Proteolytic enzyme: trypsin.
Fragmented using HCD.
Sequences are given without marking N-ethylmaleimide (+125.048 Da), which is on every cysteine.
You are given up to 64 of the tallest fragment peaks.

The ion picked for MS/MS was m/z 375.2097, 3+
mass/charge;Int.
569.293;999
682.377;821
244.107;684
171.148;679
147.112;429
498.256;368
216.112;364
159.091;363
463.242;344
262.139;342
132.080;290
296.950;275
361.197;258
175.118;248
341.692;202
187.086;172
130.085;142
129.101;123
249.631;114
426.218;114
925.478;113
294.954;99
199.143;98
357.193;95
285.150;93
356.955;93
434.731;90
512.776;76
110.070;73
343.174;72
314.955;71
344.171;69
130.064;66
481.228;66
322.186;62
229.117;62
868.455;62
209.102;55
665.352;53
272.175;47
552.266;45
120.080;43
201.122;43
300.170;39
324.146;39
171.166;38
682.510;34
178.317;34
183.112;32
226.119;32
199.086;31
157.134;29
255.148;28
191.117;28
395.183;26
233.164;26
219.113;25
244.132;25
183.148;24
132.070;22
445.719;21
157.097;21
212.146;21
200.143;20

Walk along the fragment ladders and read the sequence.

In neutral form, the 3+ precursor at m/z 375.2097 has a mass of 1122.607 Da.

y ladder from the C-terminus, baseline water + proton = 19.018:
y1 175.118: +156.100 = R
y2 361.197: +186.079 = W
y3 498.256: +137.059 = H
y4 569.293: +71.037 = A
y5 682.377: +113.084 = L/I
y6 868.455: +186.078 = W
y7 925.478: +57.023 = G
Interval from the last y ion to the full peptide (MH+): 198.14 = a gap consistent with V + V

Reading, N- to C-terminus: [198.14]GWLAHWR (unresolved stretches are given as masses). Mass does not tell L from I, so L stands for either.

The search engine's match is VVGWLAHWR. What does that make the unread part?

198.14 = VV (calculated 198.137)
Its calculated mass is 1122.609 Da, and the precursor gives 1122.607.

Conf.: near certain, 99%
Ions assigned:
110.070 imm. H
129.101 int VG-CO
157.097 int VG
159.091 imm. W
171.148 a2
175.118 y1
199.143 b2
209.102 int AH
216.112 int GW-CO
244.107 int GW
249.631 y3++
272.175 int WL-CO
285.150 y4++
300.170 int WL
322.186 int LAH
324.146 int HW
341.692 y5++
343.174 int VGW
344.171 y2-NH3
357.193 int GWL
361.197 y2
395.183 int AHW
426.218 y6-NH3++
434.731 y6++
463.242 y7++
481.228 y3-NH3
498.256 y3
512.776 y8++
552.266 y4-NH3
569.293 y4
665.352 y5-NH3
682.377 y5
868.455 y6
925.478 y7